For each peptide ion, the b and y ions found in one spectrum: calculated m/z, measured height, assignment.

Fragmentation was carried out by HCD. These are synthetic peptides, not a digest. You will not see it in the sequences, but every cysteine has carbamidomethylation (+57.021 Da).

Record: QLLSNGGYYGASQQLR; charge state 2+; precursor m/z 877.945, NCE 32
    175.119 <208> [y1]
    242.150 <435> [b2]
    355.234 <428> [b3]
    759.411 <586> [y7]
    922.474 <677> [y8]
    1085.537 <144> [y9]
    1142.559 <211> [y10]
    1199.580 <761> [y11]
    1313.623 <420> [y12]
    1400.655 <1000> [y13]
    1513.739 <529> [y14]

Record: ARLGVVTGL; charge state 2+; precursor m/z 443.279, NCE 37
    132.102 <892> [y1]
    189.123 <746> [y2]
    228.146 <113> [b2]
    290.171 <112> [y3]
    341.230 <39> [b3]
    398.251 <196> [b4]
    497.319 <1000> [b5]
    596.388 <458> [b6]
    697.436 <121> [b7]
    754.457 <191> [b8]

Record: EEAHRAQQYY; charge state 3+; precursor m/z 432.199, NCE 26
    182.081 <800> [y1]
    345.145 <178> [y2]
    411.696 <168> [b7^2+]
    475.726 <1000> [b8^2+]
    557.257 <294> [b9^2+]
    822.385 <79> [b7]
    950.444 <89> [b8]

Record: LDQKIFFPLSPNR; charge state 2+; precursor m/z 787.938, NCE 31
    175.119 <30> [y1]
    229.118 <66> [b2]
    342.195 <9> [y6^2+]
    357.177 <177> [b3]
    386.215 <90> [y3]
    415.730 <2> [y7^2+]
    473.247 <67> [y4]
    485.272 <120> [b4]
    586.331 <26> [y5]
    598.356 <282> [b5]
    609.853 <73> [y10^2+]
    673.883 <54> [y11^2+]
    683.383 <701> [y6]
    731.396 <29> [y12^2+]
    745.424 <98> [b6]
    830.452 <414> [y7]
    892.493 <73> [b7]
    977.520 <1000> [y8]
    1090.604 <568> [y9]
    1102.630 <3> [b9]
    1189.662 <9> [b10]
    1218.699 <89> [y10]
    1346.758 <7> [y11]

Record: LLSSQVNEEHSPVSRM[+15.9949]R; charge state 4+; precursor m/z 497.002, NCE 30
    175.119 <136> [y1]
    227.175 <332> [b2]
    381.208 <42> [y6^2+]
    424.724 <83> [y7^2+]
    486.237 <154> [y12^3+]
    528.923 <85> [y13^3+]
    555.285 <57> [b15^3+]
    557.775 <130> [y9^2+]
    557.934 <247> [y14^3+]
    565.287 <62> [y4]
    586.944 <1000> [y15^3+]
    622.296 <192> [y10^2+]
    624.639 <216> [y16^3+]
    679.318 <699> [y11^2+]
    728.852 <529> [y12^2+]
    792.881 <178> [y13^2+]

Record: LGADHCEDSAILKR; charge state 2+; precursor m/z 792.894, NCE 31
    171.113 <80> [b2]
    175.119 <467> [y1]
    242.150 <41> [b3]
    303.214 <106> [y2]
    357.177 <62> [b4]
    416.298 <169> [y3]
    494.236 <313> [b5]
    529.382 <71> [y4]
    546.279 <51> [y9^2+]
    600.419 <58> [y5]
    614.809 <1000> [y10^2+]
    654.266 <156> [b6]
    672.322 <237> [y11^2+]
    687.451 <423> [y6]
    707.841 <198> [y12^2+]
    736.352 <348> [y13^2+]
    783.309 <96> [b7]
    802.478 <201> [y7]
    898.336 <233> [b8]
    931.521 <333> [y8]
    985.368 <36> [b9]
    1056.405 <74> [b10]
    1091.551 <556> [y9]
    1169.489 <117> [b11]
    1228.610 <112> [y10]
    1282.573 <73> [b12]
    1410.668 <55> [b13]

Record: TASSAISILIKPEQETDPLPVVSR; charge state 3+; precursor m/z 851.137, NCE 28
    173.092 <291> [b2]
    175.119 <72> [y1]
    260.124 <117> [b3]
    262.151 <68> [y2]
    279.174 <29> [y5^2+]
    347.156 <35> [b4]
    361.219 <43> [y3]
    384.242 <41> [y7^2+]
    418.193 <288> [b5]
    531.277 <182> [b6]
    557.341 <416> [y5]
    618.309 <80> [b7]
    731.393 <65> [b8]
    733.878 <310> [y13^2+]
    767.477 <1000> [y7]
    797.925 <595> [y14^2+]
    844.477 <57> [b9]
    854.467 <434> [y15^2+]
    882.504 <150> [y8]
    911.009 <515> [y16^2+]
    957.562 <52> [b10]
    967.552 <319> [y17^2+]
    983.552 <157> [y9]
    1011.068 <952> [y18^2+]
    1067.609 <437> [y19^2+]
    1103.128 <110> [y20^2+]
    1112.595 <64> [y10]
    1146.644 <159> [y21^2+]
    1190.160 <220> [y22^2+]
    1466.749 <527> [y13]
    1594.844 <68> [y14]

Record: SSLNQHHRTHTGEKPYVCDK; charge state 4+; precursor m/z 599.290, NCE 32
    147.113 <129> [y1]
    175.071 <88> [b2]
    391.181 <249> [y6^2+]
    422.170 <82> [y3]
    521.239 <122> [y4]
    530.928 <104> [y13^3+]
    531.265 <71> [b9^2+]
    570.952 <80> [b15^3+]
    576.614 <76> [y14^3+]
    598.784 <366> [y10^2+]
    599.795 <1000> [b10^2+]
    622.301 <108> [y15^3+]
    658.329 <66> [b17^3+]
    684.302 <138> [y5]
    703.001 <262> [y17^3+]
    740.696 <116> [y18^3+]
    743.351 <135> [b13^2+]
    769.706 <65> [y19^3+]
    781.355 <403> [y6]
    804.375 <66> [b7]
    807.398 <182> [b14^2+]

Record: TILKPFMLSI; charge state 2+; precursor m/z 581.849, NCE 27
    132.102 <264> [y1]
    215.139 <397> [b2]
    219.134 <1000> [y2]
    516.302 <153> [b9^2+]
    707.380 <176> [y6]
    831.480 <414> [b7]
    835.475 <199> [y7]
    944.564 <603> [b8]
    948.559 <613> [y8]
    1031.596 <159> [b9]

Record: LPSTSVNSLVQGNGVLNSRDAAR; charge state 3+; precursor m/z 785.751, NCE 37
    175.119 <467> [y1]
    211.144 <261> [b2]
    246.156 <52> [y2]
    298.176 <96> [b3]
    317.193 <779> [y3]
    395.202 <25> [y7^2+]
    399.224 <15> [b4]
    432.220 <163> [y4]
    451.744 <23> [y8^2+]
    486.256 <32> [b5]
    501.278 <38> [y9^2+]
    529.789 <119> [y10^2+]
    585.324 <14> [b6]
    586.810 <52> [y11^2+]
    588.321 <10> [y5]
    615.321 <312> [y12^2+]
    675.353 <52> [y6]
    679.350 <405> [y13^2+]
    699.367 <24> [b7]
    728.884 <526> [y14^2+]
    785.426 <382> [y15^2+]
    789.396 <42> [y7]
    828.942 <511> [y16^2+]
    885.964 <1000> [y17^2+]
    902.480 <46> [y8]
    935.498 <385> [y18^2+]
    979.014 <513> [y19^2+]
    998.552 <24> [b10]
    1001.549 <16> [y9]
    1029.538 <373> [y20^2+]
    1055.548 <89> [b21^2+]
    1058.570 <36> [y10]
    1073.054 <733> [y21^2+]
    1121.580 <147> [y22^2+]
    1229.635 <38> [y12]
    1297.675 <45> [b13]
    1357.693 <42> [y13]
    1456.761 <29> [y14]
    1569.846 <13> [y15]

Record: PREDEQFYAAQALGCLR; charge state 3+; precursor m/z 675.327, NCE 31
    175.119 <198> [y1]
    254.161 <47> [b2]
    288.203 <83> [y2]
    378.170 <259> [b6^2+]
    448.234 <134> [y3]
    451.704 <361> [b7^2+]
    498.231 <111> [b4]
    505.255 <1000> [y4]
    533.235 <259> [b8^2+]
    568.754 <361> [b9^2+]
    604.273 <71> [b10^2+]
    618.339 <984> [y5]
    627.273 <157> [b5]
    668.302 <66> [b11^2+]
    689.376 <968> [y6]
    703.820 <110> [b12^2+]
    755.332 <456> [b6]
    817.435 <576> [y7]
    888.472 <495> [y8]
    902.400 <827> [b7]
    959.509 <467> [y9]
    1122.572 <108> [y10]
    1136.501 <242> [b9]
    1207.538 <204> [b10]

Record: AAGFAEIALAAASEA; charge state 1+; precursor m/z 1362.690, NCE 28
    347.171 <113> [b4]
    418.208 <172> [b5]
    547.251 <285> [b6]
    632.325 <191> [y7]
    660.335 <603> [b7]
    703.362 <176> [y8]
    731.372 <1000> [b8]
    844.456 <810> [b9]
    915.493 <902> [b10]
    986.531 <617> [b11]
    1057.568 <198> [b12]